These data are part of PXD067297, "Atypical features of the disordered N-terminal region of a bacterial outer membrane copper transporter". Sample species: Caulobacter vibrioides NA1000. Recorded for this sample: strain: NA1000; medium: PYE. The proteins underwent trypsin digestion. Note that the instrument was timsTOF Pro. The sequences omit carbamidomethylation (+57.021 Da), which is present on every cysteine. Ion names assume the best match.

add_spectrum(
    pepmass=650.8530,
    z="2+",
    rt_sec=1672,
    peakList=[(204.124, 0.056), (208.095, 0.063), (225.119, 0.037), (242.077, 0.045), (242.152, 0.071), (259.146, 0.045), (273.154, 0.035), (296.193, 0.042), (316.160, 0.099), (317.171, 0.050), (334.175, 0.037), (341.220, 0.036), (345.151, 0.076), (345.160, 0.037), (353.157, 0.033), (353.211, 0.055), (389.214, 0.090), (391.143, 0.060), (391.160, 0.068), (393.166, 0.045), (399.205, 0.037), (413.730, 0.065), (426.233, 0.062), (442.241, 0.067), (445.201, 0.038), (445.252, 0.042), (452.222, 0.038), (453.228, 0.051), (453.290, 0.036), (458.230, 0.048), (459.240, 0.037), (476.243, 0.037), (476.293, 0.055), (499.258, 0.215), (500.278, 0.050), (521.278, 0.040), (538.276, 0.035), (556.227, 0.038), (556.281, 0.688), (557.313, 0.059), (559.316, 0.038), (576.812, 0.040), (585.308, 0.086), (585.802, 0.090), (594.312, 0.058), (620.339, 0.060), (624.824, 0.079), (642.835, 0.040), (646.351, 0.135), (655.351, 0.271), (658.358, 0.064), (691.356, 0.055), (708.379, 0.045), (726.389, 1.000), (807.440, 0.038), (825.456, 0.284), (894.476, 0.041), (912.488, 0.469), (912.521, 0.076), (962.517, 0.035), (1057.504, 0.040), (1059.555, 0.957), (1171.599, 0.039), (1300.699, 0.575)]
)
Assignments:
442.241  y4+
499.258  y5+ +G
556.281  y6+ +G
655.351  y7+ +V
726.389  y8+ +A
825.456  y9+ +V
912.488  y10+ +S
1059.555  y11+ +F
594.312  y12++ +Q
242.152  b2+ +LQ
389.214  b3+ +F
476.243  b4+ +S
646.351  b6+ +VA
538.276  y6-H2O+
708.379  y8-H2O+
807.440  y9-H2O+
894.476  y10-H2O+
521.278  y11-H2O++
585.308  y12-H2O++
585.802  y12-NH3++
557.313  b5-H2O+
1300.699  parent+
334.175  int(FSV)
353.157  int(GGTH)
Assignment: LQFSVAVGGTHGK
Match probability: 0.99
Modifications: none; Chemical formula: C58H93N17O17; Calculated monoisotopic mass: 1299.6935 Da; Matched intensity: 73%; Bond coverage: 9 of 12; From protein: UDP-N-acetylmuramate--L-alanine ligase (murC, B8H086); Position in protein: 111-123; Organism: Caulobacter vibrioides; Neutral mass: 1299.691 Da